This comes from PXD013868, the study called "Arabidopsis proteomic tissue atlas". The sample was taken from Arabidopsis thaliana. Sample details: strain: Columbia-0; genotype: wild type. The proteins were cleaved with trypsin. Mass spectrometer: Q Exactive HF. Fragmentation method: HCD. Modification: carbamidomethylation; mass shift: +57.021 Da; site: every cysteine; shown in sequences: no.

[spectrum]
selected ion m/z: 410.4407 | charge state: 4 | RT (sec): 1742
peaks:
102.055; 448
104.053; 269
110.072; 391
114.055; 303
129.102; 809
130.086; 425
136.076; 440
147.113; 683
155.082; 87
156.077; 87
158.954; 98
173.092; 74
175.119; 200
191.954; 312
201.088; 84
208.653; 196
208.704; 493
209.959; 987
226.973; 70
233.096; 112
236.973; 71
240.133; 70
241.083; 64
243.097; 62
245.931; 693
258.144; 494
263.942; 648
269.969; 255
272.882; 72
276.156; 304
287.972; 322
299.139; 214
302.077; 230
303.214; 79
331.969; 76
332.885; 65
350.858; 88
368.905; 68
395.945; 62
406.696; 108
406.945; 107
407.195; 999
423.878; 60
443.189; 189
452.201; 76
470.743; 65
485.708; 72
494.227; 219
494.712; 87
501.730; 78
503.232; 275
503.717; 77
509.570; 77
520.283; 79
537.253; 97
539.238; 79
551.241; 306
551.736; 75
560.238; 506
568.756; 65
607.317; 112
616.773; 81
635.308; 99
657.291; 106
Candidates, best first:
- [+42.0106]-AEEHKHEESIMEK (almost certain, 99%)
Error: -1.1 ppm | Share of listed intensity explained: 45%
Ion assignments: 102.06 [immonium E] | 104.05 [immonium M] | 110.07 [immonium H] | 114.06 [b1] | 129.10 [y1-H2O] | 130.09 [y1-NH3] | 147.11 [y1] | 243.10 [b2] | 258.14 [y2-H2O] | 276.16 [y2] | 407.20 [y3] | 443.19 [b7-H2O^2] | 452.20 [b7^2] | 501.73 [y8^2] | 520.28 [y4] | 551.24 [b9-H2O^2] | 560.24 [b9^2] | 607.32 [y5] | 616.77 [b10^2]